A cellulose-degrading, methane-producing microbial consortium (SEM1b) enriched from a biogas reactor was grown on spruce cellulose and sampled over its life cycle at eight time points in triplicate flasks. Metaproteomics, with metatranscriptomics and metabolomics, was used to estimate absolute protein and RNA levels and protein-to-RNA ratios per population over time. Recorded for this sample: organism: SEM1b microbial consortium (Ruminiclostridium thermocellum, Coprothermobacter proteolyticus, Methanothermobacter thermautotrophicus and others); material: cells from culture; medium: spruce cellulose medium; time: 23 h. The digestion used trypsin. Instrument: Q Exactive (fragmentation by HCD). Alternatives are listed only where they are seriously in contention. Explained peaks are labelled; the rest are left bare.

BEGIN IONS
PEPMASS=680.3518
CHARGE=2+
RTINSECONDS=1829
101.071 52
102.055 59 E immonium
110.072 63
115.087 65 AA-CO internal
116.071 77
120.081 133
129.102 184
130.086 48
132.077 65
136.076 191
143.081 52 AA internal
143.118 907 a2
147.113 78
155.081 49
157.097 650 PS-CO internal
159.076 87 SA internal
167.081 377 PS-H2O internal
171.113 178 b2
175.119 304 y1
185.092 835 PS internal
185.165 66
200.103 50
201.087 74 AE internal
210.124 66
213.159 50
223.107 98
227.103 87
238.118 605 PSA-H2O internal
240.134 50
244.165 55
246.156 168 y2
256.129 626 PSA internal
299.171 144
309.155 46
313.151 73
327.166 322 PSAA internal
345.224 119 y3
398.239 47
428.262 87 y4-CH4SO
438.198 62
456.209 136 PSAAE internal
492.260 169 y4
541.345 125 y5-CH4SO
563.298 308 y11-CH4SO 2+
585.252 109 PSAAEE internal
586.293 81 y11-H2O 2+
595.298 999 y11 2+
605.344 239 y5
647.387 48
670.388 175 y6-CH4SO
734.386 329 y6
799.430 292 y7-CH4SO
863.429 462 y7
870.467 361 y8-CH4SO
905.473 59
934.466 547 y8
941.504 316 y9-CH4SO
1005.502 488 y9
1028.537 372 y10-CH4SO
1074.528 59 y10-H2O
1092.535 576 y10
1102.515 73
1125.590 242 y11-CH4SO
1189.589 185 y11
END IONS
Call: GIPSAAEEIM[Oxidation]VAR [secure, 99%]
Calculated mass: 1358.6864 Da; Source protein: Dihydroorotase (pyrC, A3DE07); Observed mass: 1358.689 Da; Order not shown by the fragments: G1-I2